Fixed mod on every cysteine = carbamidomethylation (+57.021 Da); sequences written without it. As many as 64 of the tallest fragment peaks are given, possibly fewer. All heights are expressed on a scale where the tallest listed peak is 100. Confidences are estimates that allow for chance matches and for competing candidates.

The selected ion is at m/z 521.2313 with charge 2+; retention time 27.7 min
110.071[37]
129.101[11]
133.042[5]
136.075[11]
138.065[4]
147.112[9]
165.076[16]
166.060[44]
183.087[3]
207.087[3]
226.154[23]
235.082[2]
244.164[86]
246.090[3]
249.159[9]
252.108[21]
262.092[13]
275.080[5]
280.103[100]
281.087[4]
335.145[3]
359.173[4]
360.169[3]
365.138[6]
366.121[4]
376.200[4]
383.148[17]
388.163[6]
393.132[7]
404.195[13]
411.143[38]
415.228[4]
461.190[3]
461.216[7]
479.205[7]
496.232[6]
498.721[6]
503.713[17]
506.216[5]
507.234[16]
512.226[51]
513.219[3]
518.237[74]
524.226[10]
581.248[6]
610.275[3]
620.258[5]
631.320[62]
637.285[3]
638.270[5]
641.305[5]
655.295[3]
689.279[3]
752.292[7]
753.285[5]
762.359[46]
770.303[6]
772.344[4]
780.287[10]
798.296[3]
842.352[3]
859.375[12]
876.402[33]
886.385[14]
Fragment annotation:
* 147.112 = y1 +K
* 244.164 = y2 +P
* 404.195 = y3 +C
* 461.216 = y4 +G
* 518.237 = y5 +G
* 631.320 = y6 +L
* 762.359 = y7 +M
* 876.402 = y8 +N
* 166.060 = b1 +(fo)-H
* 280.103 = b2 +N
* 411.143 = b3 +M
* 524.226 = b4 +L
* 581.248 = b5 +G
* 638.270 = b6 +G
* 798.296 = b7 +C
* 129.101 = y1-H2O
* 226.154 = y2-H2O
* 859.375 = y8-NH3
* 262.092 = b2-H2O
* 393.132 = b3-H2O
* 506.216 = b4-H2O
* 620.258 = b6-H2O
* 780.287 = b7-H2O
* 138.065 = a1
* 252.108 = a2
* 383.148 = a3
* 496.232 = a4
* 610.275 = a6
* 770.303 = a7
* 512.226 = precursor-H2O²⁺
* 246.090 = internal NM
* 275.080 = internal GGC
* 359.173 = internal NML
* 388.163 = internal LGGC
* 110.071 = imm(H)
* 133.042 = imm(C(cam))
Matches: {"(fo)-HNMLGGCPK": 0.90}
PTMs: formylation on the N-terminus
Calculated monoisotopic mass: 1040.4532 Da
Precursor mass error: -4.9 ppm
Share of listed intensity explained: 82%
Backbone bonds with an ion: 8 of 8
Protein: Glutathione S-transferase class-mu 26 kDa isozyme (P08515)
Position in protein: 79-87
Stretches of unproven order: none

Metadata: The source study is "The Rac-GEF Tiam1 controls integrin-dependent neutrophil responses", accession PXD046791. The sample under study is from Mus musculus. Conditions of this sample: material: neutrophils; treatment: fMLP; bait GST-Rac1-G15A; extract: GST-Rac1-G15A pull-down, high-pH reversed-phase fractions. For digestion, trypsin was used. The fragmentation method was HCD, and the measurements were made on Orbitrap Fusion Lumos.